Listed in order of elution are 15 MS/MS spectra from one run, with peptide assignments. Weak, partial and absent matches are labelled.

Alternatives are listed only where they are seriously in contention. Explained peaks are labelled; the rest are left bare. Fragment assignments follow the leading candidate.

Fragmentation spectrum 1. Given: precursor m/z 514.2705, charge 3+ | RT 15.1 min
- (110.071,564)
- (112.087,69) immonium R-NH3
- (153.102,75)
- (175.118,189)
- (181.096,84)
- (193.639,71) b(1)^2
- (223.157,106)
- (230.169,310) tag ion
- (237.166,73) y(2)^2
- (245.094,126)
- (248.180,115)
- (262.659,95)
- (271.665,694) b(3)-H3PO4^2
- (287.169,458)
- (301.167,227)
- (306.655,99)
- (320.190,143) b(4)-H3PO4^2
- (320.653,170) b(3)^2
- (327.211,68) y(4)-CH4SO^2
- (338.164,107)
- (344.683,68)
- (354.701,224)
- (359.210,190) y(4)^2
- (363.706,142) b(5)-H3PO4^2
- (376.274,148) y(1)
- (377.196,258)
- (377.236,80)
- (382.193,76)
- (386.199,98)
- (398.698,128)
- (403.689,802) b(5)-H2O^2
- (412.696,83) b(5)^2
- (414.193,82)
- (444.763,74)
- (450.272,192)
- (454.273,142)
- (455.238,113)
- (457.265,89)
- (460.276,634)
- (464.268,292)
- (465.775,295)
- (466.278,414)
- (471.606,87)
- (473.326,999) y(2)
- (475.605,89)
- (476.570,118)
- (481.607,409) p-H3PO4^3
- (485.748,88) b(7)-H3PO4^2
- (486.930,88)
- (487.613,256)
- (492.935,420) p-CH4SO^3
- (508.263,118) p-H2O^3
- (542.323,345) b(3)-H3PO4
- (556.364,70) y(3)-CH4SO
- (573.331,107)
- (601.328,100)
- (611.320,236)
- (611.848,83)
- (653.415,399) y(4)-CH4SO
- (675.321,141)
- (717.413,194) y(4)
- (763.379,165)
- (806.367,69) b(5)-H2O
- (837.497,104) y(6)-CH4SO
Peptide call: [TMT6plex]-RSS[Phospho]PSPM[Oxidation]PK[TMT6plex], 90% or [TMT6plex]-RS[Phospho]SPSPM[Oxidation]PK[TMT6plex], 10%
Protein match: Serine/arginine repetitive matrix protein 1 (srrm1, E7F1X7) | Precursor neutral mass: 1539.790 Da

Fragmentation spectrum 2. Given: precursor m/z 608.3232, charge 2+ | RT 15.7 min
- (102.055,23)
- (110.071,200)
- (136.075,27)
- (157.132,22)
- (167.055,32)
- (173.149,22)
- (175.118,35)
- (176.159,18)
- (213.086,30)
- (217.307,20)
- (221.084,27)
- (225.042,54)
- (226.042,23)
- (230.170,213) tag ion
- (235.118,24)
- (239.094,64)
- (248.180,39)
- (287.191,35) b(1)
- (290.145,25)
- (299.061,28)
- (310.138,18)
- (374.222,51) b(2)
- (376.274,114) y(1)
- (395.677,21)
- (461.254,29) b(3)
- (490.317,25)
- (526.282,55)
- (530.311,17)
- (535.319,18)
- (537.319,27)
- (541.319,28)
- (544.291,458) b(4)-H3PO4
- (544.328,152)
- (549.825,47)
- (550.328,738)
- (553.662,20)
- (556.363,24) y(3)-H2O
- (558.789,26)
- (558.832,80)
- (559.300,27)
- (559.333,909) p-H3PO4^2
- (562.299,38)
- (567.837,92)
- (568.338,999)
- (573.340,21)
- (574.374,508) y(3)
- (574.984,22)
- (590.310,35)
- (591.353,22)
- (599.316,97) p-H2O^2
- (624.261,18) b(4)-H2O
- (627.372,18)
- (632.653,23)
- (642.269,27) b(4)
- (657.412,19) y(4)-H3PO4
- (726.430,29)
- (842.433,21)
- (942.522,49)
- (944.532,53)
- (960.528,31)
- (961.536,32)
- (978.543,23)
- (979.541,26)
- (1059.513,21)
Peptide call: [TMT6plex]-GSST[Phospho]PTK[TMT6plex], 95%
Protein match: C-Jun-amino-terminal kinase-interacting protein 4 isoform X1 (spag9b, A0AC58GWH5) | Precursor neutral mass: 1214.632 Da

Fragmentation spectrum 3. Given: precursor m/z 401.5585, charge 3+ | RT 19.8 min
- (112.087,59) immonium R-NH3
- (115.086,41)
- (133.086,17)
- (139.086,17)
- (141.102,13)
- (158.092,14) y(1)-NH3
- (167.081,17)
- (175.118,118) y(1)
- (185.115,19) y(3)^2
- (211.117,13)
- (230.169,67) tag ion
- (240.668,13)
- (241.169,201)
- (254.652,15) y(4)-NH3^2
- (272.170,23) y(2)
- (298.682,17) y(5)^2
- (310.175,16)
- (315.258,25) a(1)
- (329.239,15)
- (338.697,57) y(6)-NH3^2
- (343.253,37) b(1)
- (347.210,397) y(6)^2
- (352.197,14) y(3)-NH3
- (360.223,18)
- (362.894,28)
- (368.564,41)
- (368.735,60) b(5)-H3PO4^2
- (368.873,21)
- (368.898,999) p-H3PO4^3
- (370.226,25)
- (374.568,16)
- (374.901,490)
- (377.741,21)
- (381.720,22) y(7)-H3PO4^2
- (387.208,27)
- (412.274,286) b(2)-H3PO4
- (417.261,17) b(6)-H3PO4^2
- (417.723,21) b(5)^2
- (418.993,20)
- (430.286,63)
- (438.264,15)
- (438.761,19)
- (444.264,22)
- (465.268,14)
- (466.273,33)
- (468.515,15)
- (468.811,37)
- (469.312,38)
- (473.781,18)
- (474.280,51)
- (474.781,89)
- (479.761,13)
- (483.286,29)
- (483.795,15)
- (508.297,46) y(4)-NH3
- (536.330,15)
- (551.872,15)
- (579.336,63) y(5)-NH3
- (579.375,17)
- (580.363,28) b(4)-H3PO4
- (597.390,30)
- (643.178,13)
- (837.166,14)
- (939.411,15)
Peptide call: [TMT6plex]-LS[Phospho]PARPPR, 99%
Protein match: Smad nuclear-interacting protein (snip1, Q4V8W8) | Precursor neutral mass: 1201.654 Da

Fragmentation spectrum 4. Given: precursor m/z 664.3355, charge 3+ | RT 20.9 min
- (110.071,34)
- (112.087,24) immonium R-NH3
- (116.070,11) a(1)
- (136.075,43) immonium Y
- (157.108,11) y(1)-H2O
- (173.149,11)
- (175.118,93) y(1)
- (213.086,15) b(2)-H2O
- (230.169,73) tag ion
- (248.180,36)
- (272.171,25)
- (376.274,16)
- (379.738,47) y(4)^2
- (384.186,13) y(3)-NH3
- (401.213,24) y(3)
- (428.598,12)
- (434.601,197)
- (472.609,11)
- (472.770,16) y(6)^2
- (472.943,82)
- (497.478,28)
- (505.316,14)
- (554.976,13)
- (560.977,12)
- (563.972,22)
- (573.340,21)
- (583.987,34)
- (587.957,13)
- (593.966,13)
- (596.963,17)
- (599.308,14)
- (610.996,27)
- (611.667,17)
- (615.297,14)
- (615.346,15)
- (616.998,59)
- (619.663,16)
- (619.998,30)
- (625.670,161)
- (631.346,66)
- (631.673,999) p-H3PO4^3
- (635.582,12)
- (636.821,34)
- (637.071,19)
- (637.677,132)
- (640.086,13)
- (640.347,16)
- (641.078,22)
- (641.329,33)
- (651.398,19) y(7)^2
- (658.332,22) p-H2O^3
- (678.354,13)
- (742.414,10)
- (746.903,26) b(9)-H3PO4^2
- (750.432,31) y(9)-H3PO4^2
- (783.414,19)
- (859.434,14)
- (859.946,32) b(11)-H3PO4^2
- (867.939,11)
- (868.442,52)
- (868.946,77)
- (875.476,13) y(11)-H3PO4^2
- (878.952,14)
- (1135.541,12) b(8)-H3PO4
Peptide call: [Acetyl]-TSYT[Phospho]DK[TMT6plex]GEK[TMT6plex]PER, 80% or [Acetyl]-TS[Phospho]YTDK[TMT6plex]GEK[TMT6plex]PER, 20%
Precursor neutral mass: 1989.985 Da

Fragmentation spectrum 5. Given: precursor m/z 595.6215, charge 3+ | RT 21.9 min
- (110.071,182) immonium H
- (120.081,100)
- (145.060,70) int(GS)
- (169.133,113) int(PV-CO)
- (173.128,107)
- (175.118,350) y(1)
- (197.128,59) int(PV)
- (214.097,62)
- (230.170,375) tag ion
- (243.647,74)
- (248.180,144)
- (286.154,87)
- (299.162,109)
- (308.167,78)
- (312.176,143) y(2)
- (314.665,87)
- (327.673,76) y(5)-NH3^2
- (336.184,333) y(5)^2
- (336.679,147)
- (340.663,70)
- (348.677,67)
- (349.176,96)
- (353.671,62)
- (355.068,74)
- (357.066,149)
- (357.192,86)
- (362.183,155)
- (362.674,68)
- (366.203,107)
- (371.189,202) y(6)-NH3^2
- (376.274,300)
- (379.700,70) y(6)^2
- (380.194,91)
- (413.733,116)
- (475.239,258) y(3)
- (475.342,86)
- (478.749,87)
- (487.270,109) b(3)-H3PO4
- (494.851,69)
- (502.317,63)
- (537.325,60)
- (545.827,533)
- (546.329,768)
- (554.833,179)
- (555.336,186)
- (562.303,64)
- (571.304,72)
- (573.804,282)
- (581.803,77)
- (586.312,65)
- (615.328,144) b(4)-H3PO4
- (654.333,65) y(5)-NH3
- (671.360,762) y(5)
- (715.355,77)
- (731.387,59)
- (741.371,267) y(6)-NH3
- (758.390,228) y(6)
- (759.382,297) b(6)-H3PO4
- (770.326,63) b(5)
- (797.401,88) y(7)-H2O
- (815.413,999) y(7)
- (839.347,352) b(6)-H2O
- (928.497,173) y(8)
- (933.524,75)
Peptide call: [TMT6plex]-S[Phospho]TSQGSIGSPVYHR, 70% or [TMT6plex]-STS[Phospho]QGSIGSPVYHR, 20% or [TMT6plex]-ST[Phospho]SQGSIGSPVYHR, 10%
Protein match: Actin-binding LIM protein 1 isoform X1 (ablim1b, A0AC58GVF0) | Precursor neutral mass: 1783.843 Da

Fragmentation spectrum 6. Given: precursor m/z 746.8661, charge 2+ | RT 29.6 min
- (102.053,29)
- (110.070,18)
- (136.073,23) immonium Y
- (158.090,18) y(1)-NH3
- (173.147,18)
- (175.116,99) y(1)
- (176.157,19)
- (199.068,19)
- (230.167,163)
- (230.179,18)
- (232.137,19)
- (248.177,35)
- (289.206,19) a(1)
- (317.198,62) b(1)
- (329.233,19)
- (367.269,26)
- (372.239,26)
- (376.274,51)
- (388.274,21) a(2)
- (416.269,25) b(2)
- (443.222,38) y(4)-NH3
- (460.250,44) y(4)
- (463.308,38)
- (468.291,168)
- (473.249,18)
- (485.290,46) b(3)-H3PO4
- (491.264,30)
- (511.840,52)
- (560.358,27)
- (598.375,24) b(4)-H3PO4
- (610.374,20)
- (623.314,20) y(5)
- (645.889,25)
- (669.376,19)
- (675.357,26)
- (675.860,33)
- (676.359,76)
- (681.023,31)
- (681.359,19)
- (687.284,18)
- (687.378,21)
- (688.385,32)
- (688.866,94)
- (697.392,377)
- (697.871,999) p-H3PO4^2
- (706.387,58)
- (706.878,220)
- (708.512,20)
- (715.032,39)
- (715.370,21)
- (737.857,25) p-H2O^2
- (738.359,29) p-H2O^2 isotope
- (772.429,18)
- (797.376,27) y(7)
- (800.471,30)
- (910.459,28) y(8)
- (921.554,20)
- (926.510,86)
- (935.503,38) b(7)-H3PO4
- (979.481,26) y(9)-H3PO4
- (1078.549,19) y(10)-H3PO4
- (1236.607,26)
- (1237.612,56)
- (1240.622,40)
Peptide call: [TMT6plex]-SVS[Phospho]LSSYPTSR, 99%
Protein match: Protein capicua homolog (cicb, A0A8M2BKS3) | Precursor neutral mass: 1491.718 Da

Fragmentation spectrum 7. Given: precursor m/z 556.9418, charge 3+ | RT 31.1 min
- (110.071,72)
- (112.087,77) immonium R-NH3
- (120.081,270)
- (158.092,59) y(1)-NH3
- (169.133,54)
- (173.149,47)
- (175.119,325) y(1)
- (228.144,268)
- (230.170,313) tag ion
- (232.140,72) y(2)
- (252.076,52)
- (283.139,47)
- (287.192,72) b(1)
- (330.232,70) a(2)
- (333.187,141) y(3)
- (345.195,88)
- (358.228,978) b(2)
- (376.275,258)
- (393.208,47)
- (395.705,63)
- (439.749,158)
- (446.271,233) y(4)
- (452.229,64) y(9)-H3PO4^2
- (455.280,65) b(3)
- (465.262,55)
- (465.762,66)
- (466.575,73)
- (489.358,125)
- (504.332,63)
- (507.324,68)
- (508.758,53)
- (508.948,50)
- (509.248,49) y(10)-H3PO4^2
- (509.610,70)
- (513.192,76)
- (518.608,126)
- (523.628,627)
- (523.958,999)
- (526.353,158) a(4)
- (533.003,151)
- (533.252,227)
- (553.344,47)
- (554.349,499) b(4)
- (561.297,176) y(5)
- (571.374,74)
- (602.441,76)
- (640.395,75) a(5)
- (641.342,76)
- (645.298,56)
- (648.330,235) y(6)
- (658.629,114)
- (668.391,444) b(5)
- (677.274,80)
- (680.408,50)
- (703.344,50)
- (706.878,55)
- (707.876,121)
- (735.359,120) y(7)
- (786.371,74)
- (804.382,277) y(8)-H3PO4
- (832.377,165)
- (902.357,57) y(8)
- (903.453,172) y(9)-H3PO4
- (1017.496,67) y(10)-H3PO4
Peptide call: [TMT6plex]-GAPVNVS[Phospho]SSDLTGR, 95%
Precursor neutral mass: 1667.804 Da

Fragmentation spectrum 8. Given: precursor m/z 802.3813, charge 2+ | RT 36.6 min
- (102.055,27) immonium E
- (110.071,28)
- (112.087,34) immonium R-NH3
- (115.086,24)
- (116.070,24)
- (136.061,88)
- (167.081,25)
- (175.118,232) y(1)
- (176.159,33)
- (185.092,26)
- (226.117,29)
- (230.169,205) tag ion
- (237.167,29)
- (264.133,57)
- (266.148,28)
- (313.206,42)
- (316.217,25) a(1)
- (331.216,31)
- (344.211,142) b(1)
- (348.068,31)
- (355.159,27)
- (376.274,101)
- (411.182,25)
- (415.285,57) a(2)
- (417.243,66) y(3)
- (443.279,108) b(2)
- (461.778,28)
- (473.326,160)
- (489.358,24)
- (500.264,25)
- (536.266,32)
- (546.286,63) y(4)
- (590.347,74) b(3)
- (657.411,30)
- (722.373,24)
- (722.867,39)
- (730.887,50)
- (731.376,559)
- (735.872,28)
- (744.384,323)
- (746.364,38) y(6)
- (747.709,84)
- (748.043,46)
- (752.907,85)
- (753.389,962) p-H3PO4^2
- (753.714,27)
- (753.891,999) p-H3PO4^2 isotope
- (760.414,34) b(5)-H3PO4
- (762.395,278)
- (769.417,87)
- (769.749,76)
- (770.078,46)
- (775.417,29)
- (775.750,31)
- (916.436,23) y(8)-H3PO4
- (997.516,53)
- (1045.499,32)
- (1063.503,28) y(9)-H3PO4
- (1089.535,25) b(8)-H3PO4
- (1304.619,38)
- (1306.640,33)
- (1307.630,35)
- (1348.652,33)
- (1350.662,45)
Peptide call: [TMT6plex]-NVFTS[Phospho]AEELER, 70% or [TMT6plex]-NVFT[Phospho]SAEELER, 30%
Precursor neutral mass: 1602.748 Da

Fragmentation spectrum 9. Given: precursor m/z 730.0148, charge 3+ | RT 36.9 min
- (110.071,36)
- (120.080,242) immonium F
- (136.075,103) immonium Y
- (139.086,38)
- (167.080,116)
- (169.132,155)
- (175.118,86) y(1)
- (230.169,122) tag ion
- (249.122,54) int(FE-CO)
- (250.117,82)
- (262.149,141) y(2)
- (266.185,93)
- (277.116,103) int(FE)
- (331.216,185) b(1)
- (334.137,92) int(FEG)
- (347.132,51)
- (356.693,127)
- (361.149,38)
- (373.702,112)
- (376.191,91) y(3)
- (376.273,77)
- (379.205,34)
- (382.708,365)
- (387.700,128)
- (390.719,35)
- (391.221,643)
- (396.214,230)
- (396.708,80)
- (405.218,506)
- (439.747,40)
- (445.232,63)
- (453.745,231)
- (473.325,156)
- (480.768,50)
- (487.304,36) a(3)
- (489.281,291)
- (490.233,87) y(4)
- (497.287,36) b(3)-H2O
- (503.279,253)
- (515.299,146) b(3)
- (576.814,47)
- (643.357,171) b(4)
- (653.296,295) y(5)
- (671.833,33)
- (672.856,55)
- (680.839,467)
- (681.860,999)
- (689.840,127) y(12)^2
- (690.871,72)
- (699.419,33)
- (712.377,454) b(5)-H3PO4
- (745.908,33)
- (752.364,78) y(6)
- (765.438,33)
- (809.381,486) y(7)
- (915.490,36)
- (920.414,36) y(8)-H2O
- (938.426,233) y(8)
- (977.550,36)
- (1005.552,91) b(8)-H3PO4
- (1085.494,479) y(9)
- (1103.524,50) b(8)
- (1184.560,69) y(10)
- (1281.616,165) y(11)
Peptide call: [TMT6plex]-TPSQS[Phospho]PPVFEGVYNNSR, 99%
Protein match: Ataxin 2-like (atxn2l, F1QA42) | Precursor neutral mass: 2187.023 Da

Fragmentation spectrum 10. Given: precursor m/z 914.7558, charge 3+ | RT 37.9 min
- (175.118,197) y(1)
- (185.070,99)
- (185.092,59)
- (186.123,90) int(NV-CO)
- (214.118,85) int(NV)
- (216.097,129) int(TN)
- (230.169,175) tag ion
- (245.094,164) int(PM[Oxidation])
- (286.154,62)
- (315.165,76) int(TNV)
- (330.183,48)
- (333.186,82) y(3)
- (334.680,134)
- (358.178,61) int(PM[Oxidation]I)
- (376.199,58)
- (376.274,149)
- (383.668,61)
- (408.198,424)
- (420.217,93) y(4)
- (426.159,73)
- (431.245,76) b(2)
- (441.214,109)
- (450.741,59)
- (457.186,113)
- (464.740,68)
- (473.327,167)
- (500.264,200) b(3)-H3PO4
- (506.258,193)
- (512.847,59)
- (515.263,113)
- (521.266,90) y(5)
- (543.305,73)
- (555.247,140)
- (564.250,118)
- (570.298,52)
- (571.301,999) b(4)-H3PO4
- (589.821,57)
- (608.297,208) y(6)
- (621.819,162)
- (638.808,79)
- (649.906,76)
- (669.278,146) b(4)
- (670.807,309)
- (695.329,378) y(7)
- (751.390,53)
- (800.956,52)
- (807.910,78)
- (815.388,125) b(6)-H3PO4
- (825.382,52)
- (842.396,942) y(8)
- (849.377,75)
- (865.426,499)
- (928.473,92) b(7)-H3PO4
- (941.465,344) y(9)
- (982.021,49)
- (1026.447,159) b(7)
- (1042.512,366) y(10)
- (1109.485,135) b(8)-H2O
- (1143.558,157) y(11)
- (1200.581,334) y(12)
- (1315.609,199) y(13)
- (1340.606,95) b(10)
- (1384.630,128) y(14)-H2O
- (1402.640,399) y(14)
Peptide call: [TMT6plex]-SNS[Phospho]APM[Oxidation]ITNVSDGTTVFSSTSSAR, 90% or [TMT6plex]-S[Phospho]NSAPM[Oxidation]ITNVSDGTTVFSSTSSAR, 5%
Protein match: P2R1A-PPP2R2A-interacting phosphatase regulator 1 (LOC101883815, A0A8M3AWQ6) | Precursor neutral mass: 2741.246 Da

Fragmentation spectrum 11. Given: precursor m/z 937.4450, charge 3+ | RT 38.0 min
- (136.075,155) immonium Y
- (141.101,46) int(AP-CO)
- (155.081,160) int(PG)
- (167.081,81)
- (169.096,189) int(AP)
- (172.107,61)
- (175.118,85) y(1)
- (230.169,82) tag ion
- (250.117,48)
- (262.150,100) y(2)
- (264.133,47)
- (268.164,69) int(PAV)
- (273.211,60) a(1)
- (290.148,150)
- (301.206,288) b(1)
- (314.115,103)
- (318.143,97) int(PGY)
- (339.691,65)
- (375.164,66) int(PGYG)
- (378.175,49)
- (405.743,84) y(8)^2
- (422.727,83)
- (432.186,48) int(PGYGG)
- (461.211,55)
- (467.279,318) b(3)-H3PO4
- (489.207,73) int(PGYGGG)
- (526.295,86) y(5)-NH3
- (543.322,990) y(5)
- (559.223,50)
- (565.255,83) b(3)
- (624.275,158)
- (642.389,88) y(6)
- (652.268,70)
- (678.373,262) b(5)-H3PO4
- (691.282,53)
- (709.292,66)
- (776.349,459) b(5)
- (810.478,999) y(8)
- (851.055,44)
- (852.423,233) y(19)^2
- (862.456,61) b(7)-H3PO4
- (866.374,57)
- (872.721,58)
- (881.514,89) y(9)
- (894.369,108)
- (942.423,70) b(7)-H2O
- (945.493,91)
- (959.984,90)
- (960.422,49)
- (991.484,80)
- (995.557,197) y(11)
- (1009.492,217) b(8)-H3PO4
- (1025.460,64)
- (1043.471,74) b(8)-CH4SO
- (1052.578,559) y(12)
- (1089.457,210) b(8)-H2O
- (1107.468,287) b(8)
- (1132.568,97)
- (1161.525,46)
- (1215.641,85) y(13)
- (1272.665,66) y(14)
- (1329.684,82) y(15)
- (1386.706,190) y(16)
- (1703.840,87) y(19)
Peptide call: [TMT6plex]-APS[Phospho]PNPSM[Oxidation]PGYGGGYGGGAPAVPAISR, 99%
Protein match: Annexin (anxa11a, B8A4V2) | Precursor neutral mass: 2809.313 Da

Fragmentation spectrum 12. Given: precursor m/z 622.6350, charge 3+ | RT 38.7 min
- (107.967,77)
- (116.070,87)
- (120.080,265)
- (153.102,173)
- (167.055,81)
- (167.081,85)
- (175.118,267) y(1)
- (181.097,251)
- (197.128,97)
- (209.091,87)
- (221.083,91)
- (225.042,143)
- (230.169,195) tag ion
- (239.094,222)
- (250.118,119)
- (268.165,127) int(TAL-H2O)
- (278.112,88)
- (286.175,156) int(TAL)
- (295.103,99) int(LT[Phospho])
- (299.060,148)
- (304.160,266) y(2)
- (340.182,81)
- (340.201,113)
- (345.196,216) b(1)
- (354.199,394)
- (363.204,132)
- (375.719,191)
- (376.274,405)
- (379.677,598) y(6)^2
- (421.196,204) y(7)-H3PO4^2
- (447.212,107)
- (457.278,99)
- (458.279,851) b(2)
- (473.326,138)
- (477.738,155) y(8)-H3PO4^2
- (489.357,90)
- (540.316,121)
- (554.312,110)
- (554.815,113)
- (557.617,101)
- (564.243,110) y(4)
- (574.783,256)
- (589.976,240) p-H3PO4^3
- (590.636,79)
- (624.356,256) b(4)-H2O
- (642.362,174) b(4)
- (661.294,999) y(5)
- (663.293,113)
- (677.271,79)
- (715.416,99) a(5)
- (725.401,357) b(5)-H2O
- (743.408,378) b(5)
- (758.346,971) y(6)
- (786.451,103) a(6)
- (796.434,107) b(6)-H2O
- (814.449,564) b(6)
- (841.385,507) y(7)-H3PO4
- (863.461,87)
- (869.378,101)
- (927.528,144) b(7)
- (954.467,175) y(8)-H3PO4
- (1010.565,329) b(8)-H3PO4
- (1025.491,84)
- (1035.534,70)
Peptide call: [TMT6plex]-DLPSTALT[Phospho]PPMEER, 99%
Protein match: Zinc finger CCCH domain-containing protein 13 isoform X1 (zc3h13, A0AC58J6R4) | Precursor neutral mass: 1864.883 Da

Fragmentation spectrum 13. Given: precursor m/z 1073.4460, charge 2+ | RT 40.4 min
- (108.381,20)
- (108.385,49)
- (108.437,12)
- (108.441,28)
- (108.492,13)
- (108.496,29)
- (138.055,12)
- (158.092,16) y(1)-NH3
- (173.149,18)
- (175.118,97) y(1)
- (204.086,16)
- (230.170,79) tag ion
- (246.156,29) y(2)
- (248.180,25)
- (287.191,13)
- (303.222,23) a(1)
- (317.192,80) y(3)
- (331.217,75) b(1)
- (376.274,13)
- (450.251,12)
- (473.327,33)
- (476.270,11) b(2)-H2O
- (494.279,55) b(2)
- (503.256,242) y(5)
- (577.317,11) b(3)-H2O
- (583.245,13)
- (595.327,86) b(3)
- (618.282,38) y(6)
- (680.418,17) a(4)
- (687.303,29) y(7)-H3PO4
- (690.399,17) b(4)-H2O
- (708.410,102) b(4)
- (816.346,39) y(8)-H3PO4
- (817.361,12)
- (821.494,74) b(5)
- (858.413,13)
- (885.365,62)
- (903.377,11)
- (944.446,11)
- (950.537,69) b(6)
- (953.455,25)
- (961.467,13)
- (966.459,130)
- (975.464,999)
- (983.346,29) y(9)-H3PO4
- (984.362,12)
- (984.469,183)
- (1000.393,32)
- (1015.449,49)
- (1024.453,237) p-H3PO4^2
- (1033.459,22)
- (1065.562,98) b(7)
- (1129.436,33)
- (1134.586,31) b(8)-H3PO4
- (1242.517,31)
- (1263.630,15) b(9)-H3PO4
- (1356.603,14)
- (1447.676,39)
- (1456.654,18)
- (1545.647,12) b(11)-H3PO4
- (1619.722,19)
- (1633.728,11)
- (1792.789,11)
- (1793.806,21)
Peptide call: [TMT6plex]-TYTLLEDS[Phospho]ES[Phospho]DGEAAR, 99%
Protein match: Pre-mRNA-splicing factor ATP-dependent RNA helicase DHX16 isoform X1 (dhx16, A0AC58HA99) | Precursor neutral mass: 2144.877 Da

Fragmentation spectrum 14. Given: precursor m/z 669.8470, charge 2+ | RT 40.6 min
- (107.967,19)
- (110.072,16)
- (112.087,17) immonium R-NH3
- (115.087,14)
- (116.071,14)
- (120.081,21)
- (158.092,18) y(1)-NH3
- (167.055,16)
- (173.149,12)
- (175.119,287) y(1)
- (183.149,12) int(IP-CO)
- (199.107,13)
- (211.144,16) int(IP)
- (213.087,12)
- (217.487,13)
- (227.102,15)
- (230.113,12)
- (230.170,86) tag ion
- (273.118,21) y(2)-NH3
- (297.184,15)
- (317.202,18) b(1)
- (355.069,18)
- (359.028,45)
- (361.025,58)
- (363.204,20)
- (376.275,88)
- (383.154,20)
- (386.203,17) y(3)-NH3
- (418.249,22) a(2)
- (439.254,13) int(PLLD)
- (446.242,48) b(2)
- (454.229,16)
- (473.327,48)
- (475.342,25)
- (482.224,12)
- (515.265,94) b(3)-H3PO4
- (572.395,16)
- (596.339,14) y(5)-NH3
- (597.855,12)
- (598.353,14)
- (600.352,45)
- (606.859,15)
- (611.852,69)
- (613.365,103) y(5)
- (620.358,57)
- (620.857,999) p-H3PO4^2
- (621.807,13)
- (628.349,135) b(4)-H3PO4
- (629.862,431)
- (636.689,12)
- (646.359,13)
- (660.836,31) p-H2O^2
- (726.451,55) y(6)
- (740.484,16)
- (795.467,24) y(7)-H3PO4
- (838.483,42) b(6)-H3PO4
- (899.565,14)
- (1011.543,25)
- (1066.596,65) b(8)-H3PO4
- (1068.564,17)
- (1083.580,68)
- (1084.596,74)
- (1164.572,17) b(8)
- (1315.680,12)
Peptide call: [TMT6plex]-SES[Phospho]IPLLDR, 99%
Protein match: Membrane-associated guanylate kinase, WW and PDZ domain-containing protein 1 (magi1b, A0A8M2B284) | Precursor neutral mass: 1337.679 Da

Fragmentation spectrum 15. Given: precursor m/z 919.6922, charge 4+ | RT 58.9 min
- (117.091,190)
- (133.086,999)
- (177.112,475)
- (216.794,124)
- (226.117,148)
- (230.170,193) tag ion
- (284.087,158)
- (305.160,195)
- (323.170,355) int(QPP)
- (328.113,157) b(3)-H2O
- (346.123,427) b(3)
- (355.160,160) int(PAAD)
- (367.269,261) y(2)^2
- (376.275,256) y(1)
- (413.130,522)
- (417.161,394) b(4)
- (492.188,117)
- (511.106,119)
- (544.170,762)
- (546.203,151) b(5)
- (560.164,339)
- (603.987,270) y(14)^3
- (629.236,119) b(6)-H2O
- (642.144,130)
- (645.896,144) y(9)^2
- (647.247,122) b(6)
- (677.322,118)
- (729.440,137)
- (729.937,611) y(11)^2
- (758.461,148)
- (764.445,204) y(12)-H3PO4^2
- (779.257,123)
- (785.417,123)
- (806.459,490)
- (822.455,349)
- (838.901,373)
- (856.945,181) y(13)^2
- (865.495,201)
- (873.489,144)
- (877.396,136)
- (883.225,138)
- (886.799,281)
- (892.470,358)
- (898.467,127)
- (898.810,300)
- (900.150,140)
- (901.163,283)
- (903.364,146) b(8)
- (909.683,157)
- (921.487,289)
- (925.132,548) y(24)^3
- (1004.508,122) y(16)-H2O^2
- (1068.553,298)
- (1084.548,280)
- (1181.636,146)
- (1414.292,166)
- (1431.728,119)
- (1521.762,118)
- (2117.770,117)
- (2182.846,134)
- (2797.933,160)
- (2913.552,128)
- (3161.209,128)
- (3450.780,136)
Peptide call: [Acetyl]-SSEAETQQPPQPAADAESPSS[Phospho]PAAAATAGDK[TMT6plex]K[TMT6plex], 60% or [Acetyl]-SSEAETQQPPQPAADAES[Phospho]PSSPAAAATAGDK[TMT6plex]K[TMT6plex], 30%
Protein match: Y-box-binding protein 1 (ybx1, B5DE31) | Precursor neutral mass: 3674.740 Da

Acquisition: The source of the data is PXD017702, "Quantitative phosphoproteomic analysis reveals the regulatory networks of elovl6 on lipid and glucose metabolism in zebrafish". Species of origin: Danio rerio. The study asks how loss of the fatty acid elongase elovl6 rewires lipid and glucose metabolism in zebrafish liver. Livers of wild-type and elovl6 knockout fish (three fish pooled per sample, three samples per genotype) were analysed by transcriptomics, TMT proteomics and TMT phosphoproteomics. These runs are high-pH fractions of one TMT-labelled, phosphopeptide-enriched pool holding both genotypes. Liver lysis in 8 M urea, trypsin digestion, TMT labelling and pooling, high-pH reverse-phase fractionation into 6 fractions, IMAC phosphopeptide enrichment; nanoLC (EASY-nLC 1000) Q Exactive Plus DDA, HCD. Conditions of this sample: material: liver; extract: IMAC phosphopeptide enrichment; tmt mix: wild type and elovl6 knockout livers. Digestion enzyme: trypsin. The mass spectrometer used was Q Exactive Plus, with HCD as the fragmentation method.